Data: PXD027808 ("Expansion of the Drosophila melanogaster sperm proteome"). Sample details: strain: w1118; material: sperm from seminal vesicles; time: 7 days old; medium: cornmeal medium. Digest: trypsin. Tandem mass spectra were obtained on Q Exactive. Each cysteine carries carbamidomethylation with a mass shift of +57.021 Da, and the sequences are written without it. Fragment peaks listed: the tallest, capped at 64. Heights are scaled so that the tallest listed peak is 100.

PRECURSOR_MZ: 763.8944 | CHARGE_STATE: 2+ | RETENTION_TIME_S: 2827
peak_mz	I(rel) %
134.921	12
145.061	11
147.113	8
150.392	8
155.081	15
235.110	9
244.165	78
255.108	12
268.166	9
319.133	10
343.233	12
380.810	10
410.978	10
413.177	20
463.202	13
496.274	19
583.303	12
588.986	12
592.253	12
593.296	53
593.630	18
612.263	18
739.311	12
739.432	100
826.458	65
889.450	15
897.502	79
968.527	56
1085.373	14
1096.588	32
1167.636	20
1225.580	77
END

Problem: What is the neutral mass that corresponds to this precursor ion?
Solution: (m/z − 1.00728) × 2 = 1525.774 Da.

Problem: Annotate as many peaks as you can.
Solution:
- 147.11: y1 +K
- 244.17: y2 +P
- 343.23: y3 +V
- 739.43: y7
- 826.46: y8 +S
- 897.50: y9 +A
- 968.53: y10 +A
- 1096.59: y11 +Q
- 1167.64: y12 +A
- 145.06: b2 +SG
- 255.11: b4-H2O
- 413.18: b6-H2O
- 612.26: b8-H2O
- 155.08: int. PG
- 268.17: int. PGL
- 496.27: int. PGLEV

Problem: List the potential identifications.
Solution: SGAGSAQAASPGLEVPK
P(correct): 99%

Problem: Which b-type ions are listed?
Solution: b2.

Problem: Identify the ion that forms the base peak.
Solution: Identity of m/z 739.432: y7 - the last 7 residues (PGLEVPK), charge 1+.

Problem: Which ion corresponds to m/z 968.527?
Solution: The identity of the m/z 968.527 peak is y10: the last 10 residues (AASPGLEVPK), charge 1+.

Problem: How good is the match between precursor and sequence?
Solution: Compared with the calculated m/z (763.8941), the error amounts to +0.4 ppm.